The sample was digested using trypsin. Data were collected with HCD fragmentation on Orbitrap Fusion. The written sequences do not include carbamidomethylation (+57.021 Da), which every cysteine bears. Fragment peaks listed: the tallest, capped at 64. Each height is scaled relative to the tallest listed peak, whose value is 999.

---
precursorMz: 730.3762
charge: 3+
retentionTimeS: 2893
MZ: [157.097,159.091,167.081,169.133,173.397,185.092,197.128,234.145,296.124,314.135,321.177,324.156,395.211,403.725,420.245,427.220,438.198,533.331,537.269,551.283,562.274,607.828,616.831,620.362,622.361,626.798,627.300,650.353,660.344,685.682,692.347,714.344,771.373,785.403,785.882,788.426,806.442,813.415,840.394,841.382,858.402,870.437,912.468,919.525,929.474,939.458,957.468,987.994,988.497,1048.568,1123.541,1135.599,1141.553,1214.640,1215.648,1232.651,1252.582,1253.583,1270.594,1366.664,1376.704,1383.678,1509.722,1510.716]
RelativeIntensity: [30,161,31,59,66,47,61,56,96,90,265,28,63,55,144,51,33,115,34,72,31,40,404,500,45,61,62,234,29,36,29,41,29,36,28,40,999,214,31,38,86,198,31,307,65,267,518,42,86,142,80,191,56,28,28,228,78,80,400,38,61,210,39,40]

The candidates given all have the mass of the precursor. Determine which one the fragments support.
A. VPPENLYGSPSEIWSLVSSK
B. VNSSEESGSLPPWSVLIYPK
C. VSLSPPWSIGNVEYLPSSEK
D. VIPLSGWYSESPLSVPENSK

Select A (VPPENLYGSPSEIWSLVSSK). Matched fragment ions of the b and y series: 23 for A, 1 for B, 1 for C and 2 for D.

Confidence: near certain, 98%
Matched peaks:
m/z 234.15: y2
m/z 321.18: y3
m/z 420.25: y4
m/z 533.33: y5
m/z 620.36: y6
m/z 806.44: y7
m/z 403.73: y7^2+
m/z 919.53: y8
m/z 1048.57: y9
m/z 1135.60: y10
m/z 1232.65: y11
m/z 616.83: y11^2+
m/z 660.34: y12^2+
m/z 1376.70: y13
m/z 197.13: b2
m/z 537.27: b5
m/z 650.35: b6
m/z 813.42: b7
m/z 870.44: b8
m/z 957.47: b9
m/z 1141.55: b11
m/z 1270.59: b12
m/z 1383.68: b13
m/z 788.43: y7-H2O
m/z 395.21: y7-NH3^2+
m/z 1214.64: y11-H2O
m/z 607.83: y11-H2O^2+
m/z 987.99: y18-H2O^2+
m/z 939.46: b9-H2O
m/z 1123.54: b11-H2O
m/z 1252.58: b12-H2O
m/z 1366.66: b13-NH3
m/z 169.13: a2
m/z 622.36: a6
m/z 929.47: a9
m/z 157.10: int(SP-CO)
m/z 167.08: int(SP-H2O)
m/z 185.09: int(SP)
m/z 296.12: int(PSE-H2O)
m/z 314.14: int(PSE)
m/z 324.16: int(PPE)
m/z 427.22: int(PSEI)
m/z 438.20: int(PPEN)
m/z 551.28: int(PPENL)
m/z 714.34: int(PPENLY)
m/z 159.09: immonium W
m/z 988.50: y18-H2O^2+ M+1
m/z 1215.65: y11-H2O M+1
m/z 1253.58: b12-H2O M+1